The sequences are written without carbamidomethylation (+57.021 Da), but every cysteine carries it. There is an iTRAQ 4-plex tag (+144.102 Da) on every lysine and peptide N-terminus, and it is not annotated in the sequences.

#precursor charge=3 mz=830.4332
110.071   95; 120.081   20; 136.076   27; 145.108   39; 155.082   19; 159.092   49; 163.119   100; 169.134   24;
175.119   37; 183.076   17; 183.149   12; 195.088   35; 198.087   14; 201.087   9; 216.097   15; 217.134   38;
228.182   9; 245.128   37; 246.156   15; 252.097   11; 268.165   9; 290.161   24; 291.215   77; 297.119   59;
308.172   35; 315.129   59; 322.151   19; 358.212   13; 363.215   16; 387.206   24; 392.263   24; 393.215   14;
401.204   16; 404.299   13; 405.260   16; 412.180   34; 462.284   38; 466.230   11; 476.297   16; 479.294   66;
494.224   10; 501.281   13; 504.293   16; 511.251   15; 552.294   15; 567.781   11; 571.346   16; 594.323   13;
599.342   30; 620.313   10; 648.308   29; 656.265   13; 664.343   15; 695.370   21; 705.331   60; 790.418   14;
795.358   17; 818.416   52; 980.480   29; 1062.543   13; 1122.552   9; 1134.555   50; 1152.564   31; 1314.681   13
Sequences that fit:
1. ENLETSPFITPGKPWEEAR [45%]
Neutral mass: 2488.278 Da
Fragment ions: 120.08 = imm. F; 145.11 = cleaved tag; 159.09 = imm. W; 175.12 = y1; 246.16 = y2; 501.28 = b3; 818.42 = b6; 1062.54 = b8; 1314.68 = y10

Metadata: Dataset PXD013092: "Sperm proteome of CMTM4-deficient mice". In terms of species, the sample is from Mus musculus. Recorded for this sample: material: sperm; itraq mix: Cmtm4 knockout and wild type. Enzyme: trypsin. MS instrument: Q Exactive.